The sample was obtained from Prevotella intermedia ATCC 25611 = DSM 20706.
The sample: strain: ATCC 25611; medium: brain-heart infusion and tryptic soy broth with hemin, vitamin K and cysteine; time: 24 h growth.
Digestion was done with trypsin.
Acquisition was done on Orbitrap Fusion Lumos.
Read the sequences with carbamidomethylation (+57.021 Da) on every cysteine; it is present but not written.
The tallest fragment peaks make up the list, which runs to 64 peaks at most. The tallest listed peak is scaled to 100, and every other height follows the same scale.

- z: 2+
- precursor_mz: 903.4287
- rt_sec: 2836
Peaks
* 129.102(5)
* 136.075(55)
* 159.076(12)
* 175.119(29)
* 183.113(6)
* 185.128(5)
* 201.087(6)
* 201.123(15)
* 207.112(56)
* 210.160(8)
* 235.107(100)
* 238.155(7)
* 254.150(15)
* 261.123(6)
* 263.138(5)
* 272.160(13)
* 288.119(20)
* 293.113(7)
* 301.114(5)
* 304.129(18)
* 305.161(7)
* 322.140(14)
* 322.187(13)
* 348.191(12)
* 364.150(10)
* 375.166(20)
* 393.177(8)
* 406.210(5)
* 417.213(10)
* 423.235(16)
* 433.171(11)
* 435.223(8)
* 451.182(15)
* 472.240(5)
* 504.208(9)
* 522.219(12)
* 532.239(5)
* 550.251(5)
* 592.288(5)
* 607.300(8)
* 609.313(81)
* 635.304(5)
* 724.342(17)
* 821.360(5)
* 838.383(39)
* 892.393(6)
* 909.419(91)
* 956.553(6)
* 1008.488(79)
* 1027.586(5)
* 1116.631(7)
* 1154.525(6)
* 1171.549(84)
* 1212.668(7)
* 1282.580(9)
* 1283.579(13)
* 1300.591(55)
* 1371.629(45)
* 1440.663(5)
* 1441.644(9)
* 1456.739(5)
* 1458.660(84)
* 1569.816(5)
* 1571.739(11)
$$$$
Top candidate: YAISAEYVANDWTFR
P(correct): 99%
Calculated mass: 1804.8420 Da
Mass error: +0.4 ppm
Backbone bonds with an ion: 13 of 14
Organism: Prevotella intermedia
Neutral mass: 1804.843 Da
Residues whose order the peaks leave open: Y1-A2
Matched peaks: 175.119 (y1); 322.187 (y2); 423.235 (y3); 609.313 (y4); 724.342 (y5); 838.383 (y6); 909.419 (y7); 1008.488 (y8); 1171.549 (y9); 1300.591 (y10); 1371.629 (y11); 1458.660 (y12); 1571.739 (y13); 235.107 (b2); 348.191 (b3); 435.223 (b4); 635.304 (b6); 305.161 (y2-NH3); 406.210 (y3-NH3); 592.288 (y4-NH3); 821.360 (y6-NH3); 892.393 (y7-NH3); 1154.525 (y9-NH3); 1282.580 (y10-H2O); 1440.663 (y12-H2O); 1441.644 (y12-NH3); 417.213 (b4-H2O); 207.112 (a2); 159.076 (int. SA); 183.113 (int. IS-H2O); 185.128 (int. AI); 201.087 (int. AE); 201.123 (int. IS); 254.150 (int. AIS-H2O); 263.138 (int. YV); 272.160 (int. AIS); 288.119 (int. SAE); 293.113 (int. EY); 301.114 (int. AND); 364.150 (int. AEY); 451.182 (int. SAEY); 136.075 (immonium Y); 1283.579 (y10-H2O isotope)